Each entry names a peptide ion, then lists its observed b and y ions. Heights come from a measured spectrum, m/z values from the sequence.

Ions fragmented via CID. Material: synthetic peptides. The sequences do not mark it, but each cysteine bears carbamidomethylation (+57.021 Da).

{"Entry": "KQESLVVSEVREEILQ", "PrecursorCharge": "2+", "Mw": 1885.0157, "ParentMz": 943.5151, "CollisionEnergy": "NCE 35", "peakList": {"373.245": [6, "y3+"], "386.203": [19, "b3+"], "436.248": [2, "b8++"], "473.235": [11, "b4+"], "502.287": [6, "y4+"], "550.303": [6, "b10++"], "586.320": [57, "b5+"], "601.325": [4, "y10++"], "628.354": [9, "b11++"], "631.330": [6, "y5+"], "685.388": [128, "b6+"], "692.875": [8, "b12++"], "707.401": [7, "y12++"], "757.396": [151, "b13++"], "784.456": [167, "b7+"], "787.431": [124, "y6+"], "813.938": [423, "b14++"], "870.481": [1000, "b15++"], "871.488": [210, "b8+"], "879.468": [67, "y15++"], "886.499": [157, "y7+"], "1000.531": [68, "b9+"], "1015.542": [81, "y8+"], "1099.599": [59, "b10+"], "1102.574": [384, "y9+"], "1201.642": [351, "y10+"], "1255.700": [24, "b11+"], "1300.711": [174, "y11+"], "1384.743": [25, "b12+"], "1413.795": [40, "y12+"], "1500.827": [61, "y13+"], "1513.786": [30, "b13+"], "1626.870": [41, "b14+"], "1629.869": [63, "y14+"], "1739.954": [21, "b15+"], "1757.928": [16, "y15+"]}}

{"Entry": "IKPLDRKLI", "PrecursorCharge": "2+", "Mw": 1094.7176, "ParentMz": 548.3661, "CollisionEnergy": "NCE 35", "peakList": {"242.186": [135, "b2+"], "245.186": [13, "y2+"], "265.195": [3, "y4++"], "284.179": [1, "b5++"], "339.239": [3, "b3+"], "362.229": [23, "b6++"], "373.281": [8, "y3+"], "379.250": [2, "y6++"], "426.277": [43, "b7++"], "427.777": [469, "y7++"], "452.323": [4, "b4+"], "482.819": [216, "b8++"], "491.824": [141, "y8++"], "529.382": [95, "y4+"], "567.350": [41, "b5+"], "644.409": [23, "y5+"], "723.451": [21, "b6+"], "757.493": [17, "y6+"], "851.546": [19, "b7+"], "854.546": [1000, "y7+"], "964.630": [6, "b8+"], "982.641": [1, "y8+"]}}

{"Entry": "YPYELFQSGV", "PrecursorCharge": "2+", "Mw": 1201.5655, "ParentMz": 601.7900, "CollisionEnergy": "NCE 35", "peakList": {"175.108": [78, "y2+"], "261.123": [54, "b2+"], "262.140": [439, "y3+"], "390.198": [316, "y4+"], "424.187": [90, "b3+"], "537.267": [523, "y5+"], "553.229": [175, "b4+"], "650.351": [119, "y6+"], "666.313": [423, "b5+"], "779.393": [114, "y7+"], "813.382": [467, "b6+"], "941.440": [1000, "b7+"], "942.457": [347, "y8+"], "1028.472": [279, "b8+"], "1085.494": [439, "b9+"]}}

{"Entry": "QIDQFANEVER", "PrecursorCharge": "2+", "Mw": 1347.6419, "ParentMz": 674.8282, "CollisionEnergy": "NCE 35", "peakList": {"242.150": [77, "b2+"], "304.162": [258, "y2+"], "357.177": [89, "b3+"], "359.180": [2, "y6++"], "403.230": [279, "y3+"], "485.235": [72, "b4+"], "496.743": [38, "y8++"], "532.273": [277, "y4+"], "554.257": [96, "y9++"], "610.799": [27, "y10++"], "632.304": [132, "b5+"], "646.315": [709, "y5+"], "703.341": [77, "b6+"], "717.353": [1000, "y6+"], "817.384": [34, "b7+"], "864.421": [728, "y7+"], "946.427": [32, "b8+"], "992.480": [109, "y8+"], "1045.495": [50, "b9+"], "1107.506": [520, "y9+"], "1174.537": [65, "b10+"], "1220.591": [10, "y10+"]}}

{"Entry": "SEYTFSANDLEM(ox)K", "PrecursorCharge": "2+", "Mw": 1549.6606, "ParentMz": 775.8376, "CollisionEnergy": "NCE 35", "peakList": {"217.082": [5, "b2+"], "294.148": [77, "y2+"], "380.145": [105, "b3+"], "383.176": [1, "y6++"], "423.191": [120, "y3+"], "481.193": [129, "b4+"], "535.745": [21, "y9++"], "536.275": [104, "y4+"], "586.269": [23, "y10++"], "628.261": [134, "b5+"], "651.302": [139, "y5+"], "667.800": [551, "y11++"], "715.293": [103, "b6+"], "732.322": [25, "y12++"], "765.345": [323, "y6+"], "786.330": [20, "b7+"], "836.382": [367, "y7+"], "900.373": [33, "b8+"], "923.414": [1000, "y8+"], "1015.400": [61, "b9+"], "1070.482": [489, "y9+"], "1128.484": [103, "b10+"], "1171.530": [356, "y10+"], "1257.527": [67, "b11+"], "1334.593": [82, "y11+"], "1404.562": [65, "b12+"]}}

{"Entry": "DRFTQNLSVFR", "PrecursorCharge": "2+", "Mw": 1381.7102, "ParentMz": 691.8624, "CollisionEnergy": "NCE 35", "peakList": {"272.135": [21, "b2+"], "311.190": [3, "y5++"], "322.187": [28, "y2+"], "368.211": [2, "y6++"], "419.204": [6, "b3+"], "421.256": [12, "y3+"], "432.240": [18, "y7++"], "438.222": [7, "b7++"], "481.738": [5, "b8++"], "508.288": [31, "y4+"], "520.251": [7, "b4+"], "531.272": [7, "b9++"], "556.298": [7, "y9++"], "604.807": [17, "b10++"], "621.372": [30, "y5+"], "634.349": [1000, "y10++"], "648.310": [29, "b5+"], "735.415": [29, "y6+"], "762.353": [15, "b6+"], "863.473": [33, "y7+"], "875.437": [20, "b7+"], "962.469": [24, "b8+"], "964.521": [44, "y8+"], "1061.537": [60, "b9+"], "1111.589": [85, "y9+"], "1208.606": [67, "b10+"], "1267.691": [1, "y10+"]}}

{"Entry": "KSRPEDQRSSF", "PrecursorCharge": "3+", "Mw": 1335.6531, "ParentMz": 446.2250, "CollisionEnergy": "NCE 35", "peakList": {"166.086": [35, "y1+"], "235.148": [1, "b4++"], "253.118": [9, "y2+"], "299.669": [17, "b5++"], "312.659": [6, "y5++"], "340.150": [8, "y3+"], "357.182": [117, "b6++"], "370.172": [5, "y6++"], "372.235": [4, "b3+"], "421.212": [3, "b7++"], "434.693": [254, "y7++"], "483.220": [22, "y8++"], "496.251": [12, "y4+"], "499.262": [7, "b8++"], "542.778": [4, "b9++"], "561.270": [76, "y9++"], "586.294": [25, "b10++"], "598.331": [1, "b5+"], "604.786": [1000, "y10++"], "624.310": [181, "y5+"], "713.358": [3, "b6+"], "739.337": [13, "y6+"], "868.380": [1, "y7+"], "965.432": [6, "y8+"]}}